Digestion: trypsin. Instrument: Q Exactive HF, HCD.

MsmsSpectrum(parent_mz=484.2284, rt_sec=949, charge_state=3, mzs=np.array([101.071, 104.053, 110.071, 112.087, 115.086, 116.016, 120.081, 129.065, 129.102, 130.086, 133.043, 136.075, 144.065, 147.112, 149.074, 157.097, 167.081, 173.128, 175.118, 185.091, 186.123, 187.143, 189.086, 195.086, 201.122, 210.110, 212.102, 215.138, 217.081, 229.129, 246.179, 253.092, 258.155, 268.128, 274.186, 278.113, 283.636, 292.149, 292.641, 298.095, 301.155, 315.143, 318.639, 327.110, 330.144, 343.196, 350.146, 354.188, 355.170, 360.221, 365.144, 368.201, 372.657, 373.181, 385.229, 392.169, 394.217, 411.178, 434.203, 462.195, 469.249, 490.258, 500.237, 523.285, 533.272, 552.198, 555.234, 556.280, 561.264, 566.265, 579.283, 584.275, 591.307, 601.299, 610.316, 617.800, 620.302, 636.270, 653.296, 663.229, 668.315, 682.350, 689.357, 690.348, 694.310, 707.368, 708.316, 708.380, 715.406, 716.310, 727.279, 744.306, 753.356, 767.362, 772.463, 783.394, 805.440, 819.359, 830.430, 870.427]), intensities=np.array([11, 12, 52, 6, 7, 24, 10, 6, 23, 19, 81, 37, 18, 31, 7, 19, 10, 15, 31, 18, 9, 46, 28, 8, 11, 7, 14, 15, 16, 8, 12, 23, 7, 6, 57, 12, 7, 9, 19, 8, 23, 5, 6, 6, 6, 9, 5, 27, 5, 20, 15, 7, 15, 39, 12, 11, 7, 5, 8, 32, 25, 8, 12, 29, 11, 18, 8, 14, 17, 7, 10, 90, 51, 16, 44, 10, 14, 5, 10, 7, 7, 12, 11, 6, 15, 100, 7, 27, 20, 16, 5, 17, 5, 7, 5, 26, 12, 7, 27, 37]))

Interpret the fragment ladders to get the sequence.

For precursor m/z 484.2284 and charge 3+: neutral mass 1449.663 Da.

Stepping through the y ions from the C-terminus, beginning from water plus a proton (19.018):
y1 147.112: +128.094 = K
y2 246.179: +99.067 = V
y3 360.221: +114.042 = N
y4 523.285: +163.064 = Y
y5 610.316: +87.031 = S
y6 707.368: +97.052 = P
From the last y ion to the intact peptide (MH+): 743.30 = residues not identified by this step

Here is the b series, read from the N-terminus and starting from a proton (1.007):
b2 217.081: +216.074 = maybe D + T, or E + S; order not shown
b3 373.181: +156.100 = R
b5 584.275: +211.094 = maybe N + P; order not shown
b6 744.306: +160.031 = C(+57.02)

These singly charged ions give only part of the sequence: <gap 216.074>R<gap 211.094>C[Carbamidomethyl]PSYNVK.

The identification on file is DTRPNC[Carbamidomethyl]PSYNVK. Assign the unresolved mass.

The gap of 216.074 is DT, calculated 216.075.
The gap of 211.094 is PN, calculated 211.096.
Its calculated mass is 1449.667 Da, and the precursor gives 1449.663.

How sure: 99%
Ions assigned: 147.112 -> y1, 246.179 -> y2, 360.221 -> y3, 523.285 -> y4, 610.316 -> y5, 707.368 -> y6, 354.188 -> y6^2, 434.203 -> y7^2, 617.800 -> y10^2, 217.081 -> b2, 373.181 -> b3, 584.275 -> b5, 292.641 -> b5^2, 744.306 -> b6, 372.657 -> b6^2, 129.102 -> y1-H2O, 130.086 -> y1-NH3, 343.196 -> y3-NH3, 689.357 -> y6-H2O, 690.348 -> y6-NH3, 355.170 -> b3-H2O, 566.265 -> b5-H2O, 283.636 -> b5-H2O^2, 727.279 -> b6-NH3, 189.086 -> a2, 556.280 -> a5, 716.310 -> a6, 365.144 -> internal SYN, 368.201 -> internal RPN, 462.195 -> internal PSYN, 469.249 -> internal TRPN, 561.264 -> internal PSYNV, 112.087 -> immonium R-NH3, 133.043 -> immonium C(cam), 136.075 -> immonium Y